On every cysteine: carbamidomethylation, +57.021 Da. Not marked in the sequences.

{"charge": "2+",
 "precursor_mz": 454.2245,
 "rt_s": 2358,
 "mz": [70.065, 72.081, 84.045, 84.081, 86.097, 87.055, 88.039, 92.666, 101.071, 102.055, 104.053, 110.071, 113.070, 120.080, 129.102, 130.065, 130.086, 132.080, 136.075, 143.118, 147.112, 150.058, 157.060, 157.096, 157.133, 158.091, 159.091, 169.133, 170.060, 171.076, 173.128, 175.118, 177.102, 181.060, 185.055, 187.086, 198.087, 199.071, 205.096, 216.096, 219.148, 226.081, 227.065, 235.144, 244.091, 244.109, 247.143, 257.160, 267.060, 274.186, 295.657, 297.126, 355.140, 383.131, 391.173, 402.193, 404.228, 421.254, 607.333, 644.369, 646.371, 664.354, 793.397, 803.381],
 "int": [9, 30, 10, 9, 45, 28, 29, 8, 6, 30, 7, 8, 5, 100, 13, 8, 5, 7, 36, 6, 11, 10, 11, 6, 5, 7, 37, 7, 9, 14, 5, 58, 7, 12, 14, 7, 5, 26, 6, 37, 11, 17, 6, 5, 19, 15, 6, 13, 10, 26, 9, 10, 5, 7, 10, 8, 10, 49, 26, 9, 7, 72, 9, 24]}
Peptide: NEGWFVR (confidence 99%)
Molecular formula: C42H58N12O11 | Calculated mass: 906.4348 Da | Matched intensity: 59% | Backbone bonds with an ion: 6 of 6 | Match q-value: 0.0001 | Protein: Protein-glutamine gamma-glutamyltransferase E (TGM3, Q08188) | Position in protein: 334-340 | Species: Homo sapiens | Measured neutral mass: 906.434 Da | Peptide ends: one end was not made by the enzyme | Stretches of unproven order: none
Assigned peaks:
ion	m/z
imm(V)	72.081
imm(E-18)	84.045
a1	87.055
imm(E)	102.055
imm(F)	120.080
y1-17	158.091
imm(W)	159.091
y1	175.118
a2	216.096
internal-FV-28	219.148
b2-18	226.081
b2-17	227.065
b2	244.091
internal-GW	244.109
internal-FV	247.143
y2-17	257.160
y2	274.186
y4-17^2	295.657
internal-GWF	391.173
y3-17	404.228
y3	421.254
y4	607.333
y5	664.354
y6	793.397

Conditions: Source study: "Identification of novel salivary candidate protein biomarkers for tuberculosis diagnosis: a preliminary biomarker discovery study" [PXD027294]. The specimen is from Homo sapiens. Sample details: material: saliva. The proteins were cleaved with trypsin. Fragmentation was carried out by HCD, with Q Exactive as the instrument.